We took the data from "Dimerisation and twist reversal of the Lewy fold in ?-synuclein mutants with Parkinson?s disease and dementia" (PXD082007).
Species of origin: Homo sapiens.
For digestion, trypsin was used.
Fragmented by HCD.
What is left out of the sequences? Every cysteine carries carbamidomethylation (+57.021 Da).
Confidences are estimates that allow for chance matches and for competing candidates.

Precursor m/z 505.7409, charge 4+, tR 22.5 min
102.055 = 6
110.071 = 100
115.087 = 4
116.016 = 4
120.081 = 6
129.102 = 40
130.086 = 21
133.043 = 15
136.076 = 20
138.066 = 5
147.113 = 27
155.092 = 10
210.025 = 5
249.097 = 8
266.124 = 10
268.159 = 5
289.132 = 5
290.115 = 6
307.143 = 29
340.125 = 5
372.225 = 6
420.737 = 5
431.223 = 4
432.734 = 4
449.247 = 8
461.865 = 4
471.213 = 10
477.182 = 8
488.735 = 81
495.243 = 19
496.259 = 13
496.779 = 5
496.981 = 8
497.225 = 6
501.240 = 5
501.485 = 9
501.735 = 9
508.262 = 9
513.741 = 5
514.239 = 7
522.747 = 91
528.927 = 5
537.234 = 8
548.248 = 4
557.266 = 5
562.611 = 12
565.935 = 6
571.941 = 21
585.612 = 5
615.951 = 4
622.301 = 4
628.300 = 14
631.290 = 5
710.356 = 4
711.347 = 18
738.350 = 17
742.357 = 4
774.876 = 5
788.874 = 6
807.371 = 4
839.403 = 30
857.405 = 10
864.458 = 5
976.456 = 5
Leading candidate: HQLRYYDHRVDTECK (99%)
Formula: C86H130N28O27S; Monoisotopic mass: 2018.9381 Da; Error: -1.8 ppm; Cleavages seen: 10 of 14; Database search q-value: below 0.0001; Source protein: Myotubularin-related protein 5 (SBF1, O95248); Position in protein: 1791-1805; Species: Homo sapiens; Neutral mass: 2018.934 Da; Residues the ladder does not order: L3-R4, R9-D11
Identified fragments: [(147.11, "y1"), (307.14, "y2"), (537.23, "y4"), (522.75, "y8++"), (585.61, "y13+++"), (628.30, "y14+++"), (266.12, "b2"), (268.16, "b4++"), (431.22, "b6++"), (976.46, "b7"), (488.74, "b7++"), (557.27, "b8++"), (742.36, "b11++"), (495.24, "b11+++"), (528.93, "b12+++"), (857.41, "b13++"), (571.94, "b13+++"), (129.10, "y1-H2O"), (130.09, "y1-NH3"), (289.13, "y2-H2O"), (290.12, "y2-NH3"), (513.74, "y8-H2O++"), (514.24, "y8-NH3++"), (249.10, "b2-NH3"), (501.24, "prec-H2O++++"), (501.49, "prec-NH3++++"), (508.26, "internal DHRV"), (102.06, "imm. E"), (110.07, "imm. H"), (133.04, "imm. C(cam)"), (136.08, "imm. Y"), (501.74, "prec-NH3++++ M+1")]